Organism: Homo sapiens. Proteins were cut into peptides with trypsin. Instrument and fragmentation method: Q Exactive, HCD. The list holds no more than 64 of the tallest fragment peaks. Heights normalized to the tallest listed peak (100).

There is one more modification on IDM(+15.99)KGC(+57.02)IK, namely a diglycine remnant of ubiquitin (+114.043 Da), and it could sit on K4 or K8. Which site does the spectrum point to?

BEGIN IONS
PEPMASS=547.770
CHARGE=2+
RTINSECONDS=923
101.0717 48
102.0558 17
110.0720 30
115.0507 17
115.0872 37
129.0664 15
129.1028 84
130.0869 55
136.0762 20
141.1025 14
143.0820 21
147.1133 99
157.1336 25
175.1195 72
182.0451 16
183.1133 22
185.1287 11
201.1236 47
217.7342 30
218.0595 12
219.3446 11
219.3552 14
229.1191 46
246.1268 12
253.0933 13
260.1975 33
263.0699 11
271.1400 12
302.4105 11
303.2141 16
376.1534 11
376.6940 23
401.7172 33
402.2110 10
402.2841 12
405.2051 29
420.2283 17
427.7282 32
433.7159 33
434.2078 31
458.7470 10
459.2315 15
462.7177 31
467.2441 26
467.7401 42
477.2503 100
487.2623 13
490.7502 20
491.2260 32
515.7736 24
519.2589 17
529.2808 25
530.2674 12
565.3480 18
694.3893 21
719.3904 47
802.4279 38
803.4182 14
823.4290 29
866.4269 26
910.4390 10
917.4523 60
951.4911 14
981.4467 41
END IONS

Localization to K4 is in line with y1 at 147.1133, y2 at 260.1975 and y4 at 477.2503; localization to K8 is not. The modification lies on K4, hence IDM(+15.99)K(+114.04)GC(+57.02)IK.

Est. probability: 0.99
Peak annotations: 477.25 (y4), 147.11 (y1), 129.10 (y1-H2O), 917.45 (y7-CH4SO), 130.09 (y1-NH3), 719.39 (y5), 201.12 (a2), 229.12 (b2), 981.45 (y7), 802.43 (y6-CH4SO), 260.20 (y2), 433.72 (y6²⁺), 401.72 (y6-CH4SO²⁺), 491.23 (y7²⁺), 866.43 (y6), 515.77 (precursor-CH4SO²⁺), 420.23 (y3), 459.23 (y7-CH4SO²⁺), 376.15 (b3)